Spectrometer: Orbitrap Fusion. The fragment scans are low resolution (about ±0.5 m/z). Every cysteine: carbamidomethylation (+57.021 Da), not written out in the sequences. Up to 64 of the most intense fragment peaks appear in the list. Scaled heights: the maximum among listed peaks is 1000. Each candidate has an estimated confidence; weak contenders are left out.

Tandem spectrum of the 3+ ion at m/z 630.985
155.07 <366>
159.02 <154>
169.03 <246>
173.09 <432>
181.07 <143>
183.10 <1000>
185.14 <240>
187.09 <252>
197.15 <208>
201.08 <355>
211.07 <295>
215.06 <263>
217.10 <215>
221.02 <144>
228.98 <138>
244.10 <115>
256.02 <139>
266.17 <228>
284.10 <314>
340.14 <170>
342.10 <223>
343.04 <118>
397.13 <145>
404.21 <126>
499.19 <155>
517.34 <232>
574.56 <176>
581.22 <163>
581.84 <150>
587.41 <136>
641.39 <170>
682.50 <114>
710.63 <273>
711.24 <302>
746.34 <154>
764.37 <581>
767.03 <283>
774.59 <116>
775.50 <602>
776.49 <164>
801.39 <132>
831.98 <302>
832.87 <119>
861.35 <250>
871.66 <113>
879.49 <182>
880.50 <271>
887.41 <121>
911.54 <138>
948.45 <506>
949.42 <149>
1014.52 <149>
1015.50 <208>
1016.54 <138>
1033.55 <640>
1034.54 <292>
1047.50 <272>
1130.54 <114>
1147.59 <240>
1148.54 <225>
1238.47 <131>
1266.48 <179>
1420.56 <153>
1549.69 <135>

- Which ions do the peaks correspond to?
  y1: 155.07
y2: 284.10
y3: 397.13
y5: 641.39
y6++: 404.21
y8: 1033.55
y9: 1147.59
y9++: 574.56
y11++: 682.50
y12: 1420.56
y12++: 711.24
y13: 1549.69
y13++: 775.50
y14++: 831.98
y15++: 880.50
b2: 228.98
b3: 342.10
y2-H2O: 266.17
b2-H2O: 211.07
a2: 201.08
y8++ or y13+++: 517.34
y8 13C: 1034.54

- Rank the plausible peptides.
  MPIEGSENPER[Label:13C(6)15N(4)]PFLEK[Label:13C(6)15N(2)] (confident, 99%)

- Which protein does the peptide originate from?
  Cyclin-T1 (CCNT1, O60563), residues 439 to 454.

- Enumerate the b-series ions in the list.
  b2 and b3.

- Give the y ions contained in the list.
  y1, y2, y3, y5, y6, y8, y9, y11, y12, y13, y14 and y15.